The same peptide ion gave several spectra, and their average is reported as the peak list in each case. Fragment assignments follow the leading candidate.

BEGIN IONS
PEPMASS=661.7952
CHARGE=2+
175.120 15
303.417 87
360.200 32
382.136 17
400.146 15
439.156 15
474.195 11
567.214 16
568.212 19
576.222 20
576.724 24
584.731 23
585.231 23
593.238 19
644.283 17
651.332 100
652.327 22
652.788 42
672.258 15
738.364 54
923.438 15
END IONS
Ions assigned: 175.120 y1, 360.200 y3, 651.332 y6, 738.364 y7, 923.438 y9, 400.146 b5, 585.231 b7, 672.258 b8, 382.136 b5-H2O, 439.156 b6-H2O, 567.214 b7-H2O, 652.788 precursor-H2O++, 652.327 y6 isotope
ID: Q[Gln->pyro-Glu]GSGSGQSPGHGQR - 90%
Elemental formula: C51H79N21O21
Calculated mass: 1321.5759 Da
Intensity explained: 64%

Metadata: This one is from Escherichia coli. Fragmentation type: HCD.